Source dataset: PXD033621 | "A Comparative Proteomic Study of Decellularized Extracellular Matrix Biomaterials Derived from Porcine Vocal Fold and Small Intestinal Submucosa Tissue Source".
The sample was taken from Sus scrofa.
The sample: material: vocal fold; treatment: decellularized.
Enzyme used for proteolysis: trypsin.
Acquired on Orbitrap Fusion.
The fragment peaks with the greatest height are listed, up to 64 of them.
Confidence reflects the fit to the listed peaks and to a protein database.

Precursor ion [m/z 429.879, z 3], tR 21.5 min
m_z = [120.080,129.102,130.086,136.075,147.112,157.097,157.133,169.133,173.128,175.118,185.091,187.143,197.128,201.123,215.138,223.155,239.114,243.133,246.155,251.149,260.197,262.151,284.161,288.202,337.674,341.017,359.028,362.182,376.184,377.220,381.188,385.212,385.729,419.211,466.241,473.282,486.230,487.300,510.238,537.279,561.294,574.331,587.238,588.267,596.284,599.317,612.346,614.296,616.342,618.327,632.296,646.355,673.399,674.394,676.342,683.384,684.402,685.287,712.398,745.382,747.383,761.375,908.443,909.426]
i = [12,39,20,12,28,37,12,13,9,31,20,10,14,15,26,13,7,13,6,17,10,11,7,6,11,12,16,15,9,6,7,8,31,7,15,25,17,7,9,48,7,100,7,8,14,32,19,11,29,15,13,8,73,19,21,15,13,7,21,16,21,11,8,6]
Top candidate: HLEFSHAQYR
Confidence in the match: almost certain, 99%
Lower-ranked matches: none
Modified residues: none
Share of listed intensity explained: 22%
Assignments: 120.080 Imm-F, 136.075 Imm-Y, 175.118 y1, 223.155 a2, 251.149 b2, 337.674 y5²⁺, 362.182 b3-H2O, 376.184 b6²⁺, 381.188 y6²⁺, 466.241 y3, 510.238 y8-H2O²⁺, 537.279 y4, 596.284 b5-H2O, 614.296 b5, 761.375 y6, 908.443 y7